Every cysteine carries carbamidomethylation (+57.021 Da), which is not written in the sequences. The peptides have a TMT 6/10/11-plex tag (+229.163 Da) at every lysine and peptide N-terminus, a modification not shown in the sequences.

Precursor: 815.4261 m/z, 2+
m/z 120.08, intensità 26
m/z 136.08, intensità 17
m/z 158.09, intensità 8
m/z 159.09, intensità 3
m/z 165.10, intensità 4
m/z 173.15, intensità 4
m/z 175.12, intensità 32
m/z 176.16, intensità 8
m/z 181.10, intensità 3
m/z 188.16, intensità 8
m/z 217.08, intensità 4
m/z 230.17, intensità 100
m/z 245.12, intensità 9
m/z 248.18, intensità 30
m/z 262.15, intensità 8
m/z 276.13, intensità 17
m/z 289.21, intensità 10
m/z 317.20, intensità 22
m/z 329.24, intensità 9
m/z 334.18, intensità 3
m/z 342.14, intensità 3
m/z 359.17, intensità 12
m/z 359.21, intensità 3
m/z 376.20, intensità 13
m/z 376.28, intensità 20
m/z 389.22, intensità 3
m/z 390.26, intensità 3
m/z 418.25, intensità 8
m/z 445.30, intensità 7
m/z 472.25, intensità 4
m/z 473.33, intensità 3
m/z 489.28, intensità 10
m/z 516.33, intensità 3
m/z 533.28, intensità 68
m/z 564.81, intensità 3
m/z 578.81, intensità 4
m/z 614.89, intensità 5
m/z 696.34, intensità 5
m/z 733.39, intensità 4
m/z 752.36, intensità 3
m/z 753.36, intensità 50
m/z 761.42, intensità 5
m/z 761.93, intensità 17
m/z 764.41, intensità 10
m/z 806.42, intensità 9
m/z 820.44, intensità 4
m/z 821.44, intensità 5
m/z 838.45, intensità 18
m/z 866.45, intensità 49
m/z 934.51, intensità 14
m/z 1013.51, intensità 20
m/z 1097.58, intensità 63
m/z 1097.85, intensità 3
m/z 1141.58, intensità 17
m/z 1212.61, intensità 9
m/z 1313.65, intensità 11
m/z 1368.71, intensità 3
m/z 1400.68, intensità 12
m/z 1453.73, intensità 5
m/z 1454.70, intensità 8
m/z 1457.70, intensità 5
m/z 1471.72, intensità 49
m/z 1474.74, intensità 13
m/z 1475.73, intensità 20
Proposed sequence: STDYGIFQINSR
ID confidence: near certain
Molecular formula: C69[13C]4H113N18[15N]O23; Calculated monoisotopic mass: 1628.8361 Da; Precursor mass error: +0.9 ppm; Matched intensity: 70%; Bonds covered: 11 of 11
Explained peaks:
m/z 120.08, intensità 26 "Imm-F"
m/z 136.08, intensità 17 "Imm-Y"
m/z 158.09, intensità 8 "y(1)-17"
m/z 159.09, intensità 3 "none"
m/z 165.10, intensità 4 "none"
m/z 173.15, intensità 4 "none"
m/z 175.12, intensità 32 "y(1)"
m/z 176.16, intensità 8 "none"
m/z 181.10, intensità 3 "none"
m/z 188.16, intensità 8 "none"
m/z 217.08, intensità 4 "int(TD)"
m/z 230.17, intensità 100 "tag ion"
m/z 245.12, intensità 9 "y(2)-17"
m/z 248.18, intensità 30 "none"
m/z 262.15, intensità 8 "y(2)"
m/z 276.13, intensità 17 "int(FQ)"
m/z 289.21, intensità 10 "a(1)"
m/z 317.20, intensità 22 "b(1)"
m/z 329.24, intensità 9 "none"
m/z 334.18, intensità 3 "int(YGI)"
m/z 342.14, intensità 3 "none"
m/z 359.17, intensità 12 "y(3)-17"
m/z 359.21, intensità 3 "none"
m/z 376.20, intensità 13 "y(3)"
m/z 376.28, intensità 20 "none"
m/z 389.22, intensità 3 "int(IFQ)"
m/z 390.26, intensità 3 "a(2)"
m/z 418.25, intensità 8 "b(2)"
m/z 445.30, intensità 7 "none"
m/z 472.25, intensità 4 "y(4)-17"
m/z 473.33, intensità 3 "none"
m/z 489.28, intensità 10 "y(4)"
m/z 516.33, intensità 3 "none"
m/z 533.28, intensità 68 "b(3)"
m/z 564.81, intensità 3 "none"
m/z 578.81, intensità 4 "none"
m/z 614.89, intensità 5 "none"
m/z 696.34, intensità 5 "b(4)"
m/z 733.39, intensità 4 "none"
m/z 752.36, intensità 3 "none"
m/z 753.36, intensità 50 "b(5)"
m/z 761.42, intensità 5 "none"
m/z 761.93, intensità 17 "none"
m/z 764.41, intensità 10 "y(6)"
m/z 806.42, intensità 9 "precursor-18^2"
m/z 820.44, intensità 4 "none"
m/z 821.44, intensità 5 "none"
m/z 838.45, intensità 18 "a(6)"
m/z 866.45, intensità 49 "b(6)"
m/z 934.51, intensità 14 "y(8)"
m/z 1013.51, intensità 20 "b(7)"
m/z 1097.58, intensità 63 "y(9)"
m/z 1097.85, intensità 3 "none"
m/z 1141.58, intensità 17 "b(8)"
m/z 1212.61, intensità 9 "y(10)"
m/z 1313.65, intensità 11 "y(11)"
m/z 1368.71, intensità 3 "b(10)"
m/z 1400.68, intensità 12 "none"
m/z 1453.73, intensità 5 "none"
m/z 1454.70, intensità 8 "none"
m/z 1457.70, intensità 5 "none"
m/z 1471.72, intensità 49 "none"
m/z 1474.74, intensità 13 "none"
m/z 1475.73, intensità 20 "none"

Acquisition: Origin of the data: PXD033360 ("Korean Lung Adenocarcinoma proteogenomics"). Biological source: Homo sapiens. Sample conditions: material: lung tissue; clinical group: never-smoker lung adenocarcinoma without EGFR or ALK alteration; extract: tryptic peptides, high-pH reversed-phase fraction, global proteome; fraction: 10. The protease here was trypsin. Spectra were recorded on Q Exactive using HCD fragmentation.